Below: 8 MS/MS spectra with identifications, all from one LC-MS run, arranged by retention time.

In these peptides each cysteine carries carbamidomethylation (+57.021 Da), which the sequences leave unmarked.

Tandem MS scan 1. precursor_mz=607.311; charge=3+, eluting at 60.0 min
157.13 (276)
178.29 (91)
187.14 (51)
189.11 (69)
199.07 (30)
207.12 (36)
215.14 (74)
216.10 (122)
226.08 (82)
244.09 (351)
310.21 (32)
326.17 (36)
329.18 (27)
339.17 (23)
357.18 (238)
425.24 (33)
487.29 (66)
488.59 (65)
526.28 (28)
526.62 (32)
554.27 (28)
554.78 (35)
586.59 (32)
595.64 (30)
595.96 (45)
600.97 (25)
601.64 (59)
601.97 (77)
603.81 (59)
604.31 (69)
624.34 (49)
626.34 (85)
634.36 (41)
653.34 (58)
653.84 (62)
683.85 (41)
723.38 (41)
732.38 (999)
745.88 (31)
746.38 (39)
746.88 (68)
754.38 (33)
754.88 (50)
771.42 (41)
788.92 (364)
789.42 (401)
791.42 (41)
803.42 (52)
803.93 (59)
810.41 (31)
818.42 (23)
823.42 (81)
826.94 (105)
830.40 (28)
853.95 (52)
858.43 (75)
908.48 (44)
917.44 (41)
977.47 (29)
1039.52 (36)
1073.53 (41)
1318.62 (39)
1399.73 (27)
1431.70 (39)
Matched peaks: 216.10 a2; 226.08 b2-H2O; 244.09 b2; 326.17 internal LPD; 329.18 a3; 339.17 b3-H2O; 357.18 b3; 425.24 internal PDLV; 487.29 y5; 488.59 y13³⁺; 526.28 y14³⁺; 526.62 y14³⁺ M+1; 601.64 parent-NH3³⁺; 601.97 parent-NH3³⁺ M+1; 626.34 y11²⁺; 634.36 y6; 683.85 y12²⁺; 723.38 y13-H2O²⁺; 732.38 y13²⁺; 771.42 y7; 788.92 y14²⁺; 789.42 y14²⁺ M+1; 908.48 y8; 1039.52 y9
Match: NELPDLVMHHFPATAK
P(correct): 0.99
Explained intensity: 61%
Bond coverage: 9 of 15

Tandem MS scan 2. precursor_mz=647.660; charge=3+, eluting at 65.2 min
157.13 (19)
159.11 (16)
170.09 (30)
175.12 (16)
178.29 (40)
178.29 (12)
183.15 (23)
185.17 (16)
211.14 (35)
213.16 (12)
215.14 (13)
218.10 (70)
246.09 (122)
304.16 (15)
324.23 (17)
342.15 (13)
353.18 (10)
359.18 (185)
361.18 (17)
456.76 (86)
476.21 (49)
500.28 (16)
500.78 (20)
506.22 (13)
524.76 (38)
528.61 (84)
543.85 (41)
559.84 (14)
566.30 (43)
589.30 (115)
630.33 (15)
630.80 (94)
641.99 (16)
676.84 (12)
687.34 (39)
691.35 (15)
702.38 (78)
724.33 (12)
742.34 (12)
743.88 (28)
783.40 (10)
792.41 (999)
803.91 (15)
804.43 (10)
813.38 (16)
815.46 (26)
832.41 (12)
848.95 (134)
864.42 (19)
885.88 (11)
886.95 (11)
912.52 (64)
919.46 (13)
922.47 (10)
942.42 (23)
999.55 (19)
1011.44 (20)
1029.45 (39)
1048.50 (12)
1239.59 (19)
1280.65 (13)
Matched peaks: 175.12 y1; 215.14 a2; 324.23 internal PLI; 353.18 b3-H2O; 361.18 y3; 456.76 y8²⁺; 476.21 y4; 500.28 y9²⁺; 500.78 y9²⁺ M+1; 589.30 y5; 702.38 y6; 724.33 b6-H2O; 742.34 b6; 813.38 b7; 815.46 y7; 912.52 y8; 942.42 b8; 999.55 y9; 1011.44 b9-H2O; 1029.45 b9; 1239.59 b11
Match: ELQQQDAESPLIIDEGR
P(correct): 0.99
Explained intensity: 23%
Bond coverage: 10 of 16

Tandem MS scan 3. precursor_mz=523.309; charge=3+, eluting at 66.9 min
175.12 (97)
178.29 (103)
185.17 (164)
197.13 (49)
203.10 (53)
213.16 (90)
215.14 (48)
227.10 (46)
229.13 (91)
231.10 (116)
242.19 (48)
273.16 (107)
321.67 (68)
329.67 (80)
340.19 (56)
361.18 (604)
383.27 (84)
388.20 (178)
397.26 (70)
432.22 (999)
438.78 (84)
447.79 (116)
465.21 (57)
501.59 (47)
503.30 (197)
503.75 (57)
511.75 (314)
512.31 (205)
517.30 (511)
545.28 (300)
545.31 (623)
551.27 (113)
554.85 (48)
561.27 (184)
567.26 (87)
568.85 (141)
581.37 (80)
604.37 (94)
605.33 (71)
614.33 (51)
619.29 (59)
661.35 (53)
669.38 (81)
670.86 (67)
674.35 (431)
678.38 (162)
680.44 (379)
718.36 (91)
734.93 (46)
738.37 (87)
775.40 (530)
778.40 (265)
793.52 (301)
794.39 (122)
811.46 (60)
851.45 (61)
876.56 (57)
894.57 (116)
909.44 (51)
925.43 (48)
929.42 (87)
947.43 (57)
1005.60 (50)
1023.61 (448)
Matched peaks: 175.12 y1; 185.17 a2; 197.13 internal LT-H2O; 203.10 internal TE-CO; 213.16 b2; 215.14 internal LT; 227.10 internal PE; 231.10 internal TE; 242.19 internal LK; 273.16 y5²⁺; 340.19 internal PEL; 361.18 y3; 388.20 y7²⁺; 397.26 b7²⁺; 432.22 y4; 438.78 b8-H2O²⁺; 447.79 b8²⁺; 503.30 b9-H2O²⁺; 512.31 b9²⁺; 517.30 parent-H2O³⁺; 545.31 y5; 568.85 b10²⁺; 604.37 b11²⁺; 605.33 y11-H2O²⁺; 614.33 y11²⁺; 669.38 y12-H2O²⁺; 674.35 y6; 678.38 y12²⁺; 680.44 b6; 734.93 y13²⁺; 775.40 y7; 793.52 b7; 876.56 b8-H2O; 894.57 b8; 1005.60 b9-H2O; 1023.61 b9
Match: VLKPELLTEIAGER
P(correct): 0.99
Explained intensity: 72%
Bond coverage: 10 of 13
Likely co-fragmented peptide: KDAMVPM[+15.9949]GGLLCMK [z=3] - 545.28 b5; 551.27 y4; 778.40 y7; 925.43 y8

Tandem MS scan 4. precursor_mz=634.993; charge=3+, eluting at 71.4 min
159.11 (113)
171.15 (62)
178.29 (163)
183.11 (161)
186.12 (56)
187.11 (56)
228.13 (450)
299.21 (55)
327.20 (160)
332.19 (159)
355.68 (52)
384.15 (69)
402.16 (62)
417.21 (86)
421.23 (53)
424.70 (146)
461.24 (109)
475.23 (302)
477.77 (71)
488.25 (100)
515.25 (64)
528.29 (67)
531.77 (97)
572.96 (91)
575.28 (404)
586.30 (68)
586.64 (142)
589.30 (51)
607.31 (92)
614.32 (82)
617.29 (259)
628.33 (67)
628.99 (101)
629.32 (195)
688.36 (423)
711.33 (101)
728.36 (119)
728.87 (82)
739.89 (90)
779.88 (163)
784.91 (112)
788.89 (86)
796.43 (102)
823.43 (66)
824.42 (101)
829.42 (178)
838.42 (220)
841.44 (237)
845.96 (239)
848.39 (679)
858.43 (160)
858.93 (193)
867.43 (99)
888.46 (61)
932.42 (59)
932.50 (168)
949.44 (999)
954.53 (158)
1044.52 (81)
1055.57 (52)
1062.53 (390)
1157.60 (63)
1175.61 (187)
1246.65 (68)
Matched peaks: 228.13 b3; 299.21 a4; 327.20 b4; 332.19 y3; 402.16 internal DNTA; 424.70 y7²⁺; 461.24 y4; 475.23 y8²⁺; 488.25 internal LLTC; 531.77 y9²⁺; 575.28 y5; 628.99 parent-H2O³⁺; 629.32 parent-NH3³⁺; 688.36 y6; 711.33 b8-NH3; 728.36 b8; 779.88 y14-H2O²⁺; 788.89 y14²⁺; 823.43 b9-H2O; 824.42 b9-NH3; 829.42 y15-H2O²⁺; 838.42 y15²⁺; 841.44 b9; 848.39 y7; 932.42 y8-NH3; 949.44 y8; 954.53 b10; 1044.52 y9-H2O; 1055.57 b11; 1062.53 y9; 1157.60 y10-H2O; 1175.61 y10; 1246.65 y11
Match: GAVVDNTALLTCLNEGQK
P(correct): 0.99
Explained intensity: 68%
Bond coverage: 11 of 17

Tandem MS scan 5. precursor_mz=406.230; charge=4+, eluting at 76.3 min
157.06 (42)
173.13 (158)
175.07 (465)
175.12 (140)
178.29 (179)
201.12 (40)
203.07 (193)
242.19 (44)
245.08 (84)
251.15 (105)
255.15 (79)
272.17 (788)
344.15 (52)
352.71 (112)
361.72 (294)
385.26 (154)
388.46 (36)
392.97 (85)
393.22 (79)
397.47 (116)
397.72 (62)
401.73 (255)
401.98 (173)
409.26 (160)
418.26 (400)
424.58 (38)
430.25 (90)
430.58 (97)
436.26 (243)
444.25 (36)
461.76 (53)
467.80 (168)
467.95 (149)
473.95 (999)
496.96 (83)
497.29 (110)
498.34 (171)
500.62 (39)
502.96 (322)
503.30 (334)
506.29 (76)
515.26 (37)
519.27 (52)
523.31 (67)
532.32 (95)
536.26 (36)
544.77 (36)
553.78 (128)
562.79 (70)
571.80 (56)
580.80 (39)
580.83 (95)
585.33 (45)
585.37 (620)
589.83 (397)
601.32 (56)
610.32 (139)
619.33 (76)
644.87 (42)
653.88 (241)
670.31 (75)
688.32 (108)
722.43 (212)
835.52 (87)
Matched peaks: 173.13 internal SL-CO; 175.07 a2; 175.12 y1; 201.12 internal SL; 203.07 b2; 242.19 internal LK; 245.08 internal DE; 251.15 internal LH; 255.15 y2-NH3; 272.17 y2; 344.15 internal DEV; 352.71 y6-H2O²⁺; 361.72 y6²⁺; 385.26 y3; 401.73 parent-H2O⁴⁺; 401.98 parent-H2O⁴⁺ M+1; 409.26 y7-H2O²⁺; 418.26 y7²⁺; 436.26 y11³⁺; 444.25 b4; 467.80 y8²⁺; 473.95 y12³⁺; 498.34 y4; 502.96 y13³⁺; 503.30 y13³⁺ M+1; 519.27 b9²⁺; 523.31 y9-H2O²⁺; 532.32 y9²⁺; 553.78 b10-H2O²⁺; 562.79 b10²⁺; 580.83 y10-H2O²⁺; 585.37 y5; 589.83 y10²⁺; 610.32 b11-H2O²⁺; 619.33 b11²⁺; 644.87 y11-H2O²⁺; 653.88 y11²⁺; 670.31 b6-H2O; 688.32 b6; 722.43 y6; 835.52 y7
Match: DSLKDEVLHSLLPR
P(correct): 0.99
Explained intensity: 84%
Bond coverage: 13 of 13

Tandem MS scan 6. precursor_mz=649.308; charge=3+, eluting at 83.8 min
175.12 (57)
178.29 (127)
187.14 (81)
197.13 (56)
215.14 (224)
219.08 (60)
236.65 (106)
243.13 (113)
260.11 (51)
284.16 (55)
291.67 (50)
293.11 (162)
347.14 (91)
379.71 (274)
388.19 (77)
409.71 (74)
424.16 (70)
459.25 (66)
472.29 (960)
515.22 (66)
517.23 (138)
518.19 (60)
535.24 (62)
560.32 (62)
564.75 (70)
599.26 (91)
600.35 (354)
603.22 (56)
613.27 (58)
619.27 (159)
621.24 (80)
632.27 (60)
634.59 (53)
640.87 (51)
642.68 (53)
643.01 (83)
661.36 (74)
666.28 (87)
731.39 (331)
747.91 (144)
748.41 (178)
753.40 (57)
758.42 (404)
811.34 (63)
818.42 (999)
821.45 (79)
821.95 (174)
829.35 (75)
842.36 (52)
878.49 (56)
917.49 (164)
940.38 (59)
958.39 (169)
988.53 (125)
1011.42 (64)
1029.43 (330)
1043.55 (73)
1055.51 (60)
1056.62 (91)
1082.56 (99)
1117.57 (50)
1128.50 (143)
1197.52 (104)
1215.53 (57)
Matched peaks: 175.12 y1; 215.14 a2; 219.08 internal SM; 236.65 y4²⁺; 243.13 b2; 260.11 internal MQ; 291.67 y5-H2O²⁺; 293.11 internal YE; 347.14 internal SMQ; 388.19 b3-H2O; 409.71 y7²⁺; 424.16 internal YEM; 459.25 y8²⁺; 472.29 y4; 517.23 b4-H2O; 535.24 b4; 600.35 y5; 666.28 b5; 731.39 y6; 811.34 b6-H2O; 818.42 y7; 829.35 b6; 917.49 y8; 940.38 b7-H2O; 958.39 b7; 988.53 y9; 1011.42 b8-H2O; 1029.43 b8; 1117.57 y10; 1128.50 b9; 1197.52 b10-H2O; 1215.53 b10
Match: EIYEMYEAVSMQPSLR
P(correct): 0.99
Explained intensity: 64%
Bond coverage: 11 of 15

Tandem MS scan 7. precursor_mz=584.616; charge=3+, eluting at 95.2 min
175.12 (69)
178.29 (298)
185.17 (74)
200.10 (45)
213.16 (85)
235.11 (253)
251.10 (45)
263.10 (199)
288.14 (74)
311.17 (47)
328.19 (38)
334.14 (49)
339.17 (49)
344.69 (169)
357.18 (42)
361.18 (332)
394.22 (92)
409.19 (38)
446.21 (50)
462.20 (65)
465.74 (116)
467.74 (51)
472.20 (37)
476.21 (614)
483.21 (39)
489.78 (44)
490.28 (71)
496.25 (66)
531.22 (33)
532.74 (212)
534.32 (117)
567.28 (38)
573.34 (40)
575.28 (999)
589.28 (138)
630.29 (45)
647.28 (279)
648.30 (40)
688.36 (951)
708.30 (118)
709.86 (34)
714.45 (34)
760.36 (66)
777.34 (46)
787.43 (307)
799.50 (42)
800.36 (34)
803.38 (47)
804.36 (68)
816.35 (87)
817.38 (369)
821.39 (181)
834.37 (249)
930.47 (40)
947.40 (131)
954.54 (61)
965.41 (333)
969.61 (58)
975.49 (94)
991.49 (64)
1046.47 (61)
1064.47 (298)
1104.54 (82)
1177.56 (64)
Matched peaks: 175.12 y1; 185.17 internal VL-CO; 200.10 internal AQ; 213.16 internal VL; 235.11 a2; 263.10 b2; 288.14 y5²⁺; 328.19 internal LVD; 334.14 b3; 344.69 y6²⁺; 361.18 y3; 394.22 y7²⁺; 462.20 b4; 476.21 y4; 531.22 b5-H2O; 575.28 y5; 630.29 b6-H2O; 648.30 b6; 688.36 y6; 709.86 y13²⁺; 777.34 b7; 787.43 y7; 816.35 b8-H2O; 834.37 b8; 947.40 b9-H2O; 965.41 b9; 975.49 y9; 1046.47 b10-H2O; 1064.47 b10; 1104.54 y10; 1177.56 b11
Match: DFAQSVEGMVLVDGER
P(correct): 0.99
Explained intensity: 67%
Bond coverage: 12 of 15

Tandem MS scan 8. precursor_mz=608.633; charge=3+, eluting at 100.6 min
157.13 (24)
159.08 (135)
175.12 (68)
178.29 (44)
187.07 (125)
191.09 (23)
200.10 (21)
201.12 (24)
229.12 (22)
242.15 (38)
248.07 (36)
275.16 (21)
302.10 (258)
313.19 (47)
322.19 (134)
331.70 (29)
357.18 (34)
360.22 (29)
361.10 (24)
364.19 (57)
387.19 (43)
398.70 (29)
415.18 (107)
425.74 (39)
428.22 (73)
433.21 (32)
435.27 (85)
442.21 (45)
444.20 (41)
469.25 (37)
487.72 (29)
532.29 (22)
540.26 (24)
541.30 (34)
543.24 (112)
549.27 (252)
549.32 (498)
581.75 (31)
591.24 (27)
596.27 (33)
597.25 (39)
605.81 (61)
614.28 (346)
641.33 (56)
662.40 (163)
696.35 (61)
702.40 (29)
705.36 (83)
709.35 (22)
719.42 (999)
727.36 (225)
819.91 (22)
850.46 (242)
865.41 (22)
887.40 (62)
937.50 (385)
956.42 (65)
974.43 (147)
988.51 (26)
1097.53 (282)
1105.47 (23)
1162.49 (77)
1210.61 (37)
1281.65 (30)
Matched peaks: 159.08 a2; 175.12 y1; 187.07 b2; 200.10 internal QA; 201.12 internal DL-CO; 229.12 internal DL; 242.15 internal LQ; 248.07 internal CS; 275.16 y4²⁺; 302.10 b3; 313.19 internal LQA; 322.19 y2; 331.70 y5²⁺; 357.18 internal DLQ; 360.22 y6²⁺; 387.19 a4; 415.18 b4; 425.74 y7²⁺; 428.22 internal ADLQ; 435.27 y3; 469.25 y8²⁺; 532.29 y4-NH3; 540.26 y9-H2O²⁺; 543.24 b5; 549.27 y9²⁺; 549.32 y4; 596.27 b6-H2O; 597.25 b6-NH3; 605.81 y10²⁺; 614.28 b6; 641.33 y11²⁺; 662.40 y5; 696.35 y12-H2O²⁺; 702.40 y6-NH3; 705.36 y12²⁺; 709.35 b7-H2O; 719.42 y6; 727.36 b7; 850.46 y7; 887.40 b8; 937.50 y8; 956.42 b9-H2O; 974.43 b9; 1097.53 y9; 1105.47 b10; 1162.49 b11; 1210.61 y10; 1281.65 y11
Match: DADLQAICSMGINLFR
P(correct): 0.99
Explained intensity: 92%
Bond coverage: 14 of 15

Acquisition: The specimen is from Escherichia coli. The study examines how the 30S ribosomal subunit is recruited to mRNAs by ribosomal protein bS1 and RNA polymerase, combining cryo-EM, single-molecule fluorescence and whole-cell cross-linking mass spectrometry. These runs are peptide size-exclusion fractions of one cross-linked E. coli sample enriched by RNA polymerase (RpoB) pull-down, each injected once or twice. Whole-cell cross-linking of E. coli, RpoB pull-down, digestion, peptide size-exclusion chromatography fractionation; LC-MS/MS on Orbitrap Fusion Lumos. Experimental condition: fraction: peptide SEC fraction 10. The digestion used trypsin. Spectra were recorded on Orbitrap Fusion Lumos using HCD fragmentation.